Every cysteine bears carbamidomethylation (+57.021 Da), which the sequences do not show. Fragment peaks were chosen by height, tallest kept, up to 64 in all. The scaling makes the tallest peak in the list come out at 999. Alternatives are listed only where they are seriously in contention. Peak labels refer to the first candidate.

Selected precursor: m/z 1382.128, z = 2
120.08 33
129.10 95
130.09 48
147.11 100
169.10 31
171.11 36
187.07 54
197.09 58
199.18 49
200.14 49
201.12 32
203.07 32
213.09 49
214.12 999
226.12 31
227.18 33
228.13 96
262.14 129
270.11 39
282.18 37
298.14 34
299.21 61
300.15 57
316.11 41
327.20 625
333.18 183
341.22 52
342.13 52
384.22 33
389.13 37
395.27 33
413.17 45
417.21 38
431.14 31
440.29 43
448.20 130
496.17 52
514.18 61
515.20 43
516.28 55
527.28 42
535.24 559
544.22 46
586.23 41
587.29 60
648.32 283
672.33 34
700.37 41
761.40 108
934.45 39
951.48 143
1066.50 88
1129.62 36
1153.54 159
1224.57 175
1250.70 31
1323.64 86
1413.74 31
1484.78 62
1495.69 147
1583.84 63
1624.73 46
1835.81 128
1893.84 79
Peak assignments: 147.11 is y1 +K, 262.14 is y2 +D, 333.18 is y3 +A, 448.20 is y4 +D, 535.24 is y5 +S, 648.32 is y6 +I, 761.40 is y7 +L, 951.48 is y8 +W(kyn), 1066.50 is y9 +D, 1153.54 is y10 +S, 1224.57 is y11 +A, 1323.64 is y12 +V, 1495.69 is y14 +GD, 1624.73 is y15 +E, 1893.84 is y18 +GPD, 214.12 is b2 +VN, 327.20 is b3 +I, 440.29 is b4 +I, 129.10 is y1-H2O, 130.09 is y1-NH3, 934.45 is y8-NH3, 197.09 is b2-NH3, 299.21 is a3, 171.11 is int IG, 187.07 is int GE, 199.18 is int II-CO, 200.14 is int NI-CO, 201.12 is int IS, 203.07 is int SD, 213.09 is int PD, 227.18 is int II, 228.13 is int NI, 270.11 is int DGP, 300.15 is int IGE, 316.11 is int GEE, 341.22 is int NII, 342.13 is int PDE, 389.13 is int SDAD, 431.14 is int GEED, 514.18 is int PDEGD
Assignment: VNIIGEEDGPDEGDVASDW(kyn)LISDADK
Posterior probability: 45%
Other candidates: VNIIGEEDGPDEGDVASDW(kyn)IISDADK - 45%
These differ only by I and L, which have the same mass.

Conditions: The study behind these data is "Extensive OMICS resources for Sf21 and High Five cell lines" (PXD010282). The study's record names Spodoptera frugiperda and Trichoplusia ni. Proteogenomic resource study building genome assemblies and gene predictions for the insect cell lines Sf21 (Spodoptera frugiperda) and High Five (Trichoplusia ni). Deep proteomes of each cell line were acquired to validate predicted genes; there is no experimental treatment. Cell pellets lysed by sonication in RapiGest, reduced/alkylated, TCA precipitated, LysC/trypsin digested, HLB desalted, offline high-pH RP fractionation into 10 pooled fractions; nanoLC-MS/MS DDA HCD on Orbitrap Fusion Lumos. Conditions of this sample: strain: Sf21; material: cells; extract: tryptic peptides, high pH reversed-phase prefractionated; method: MaxQuant Andromeda peak list, HCD FTMS. Cleaved with trypsin. These are deconvoluted peaks, so an ion of higher charge, the precursor included, can appear at its 1+ m/z.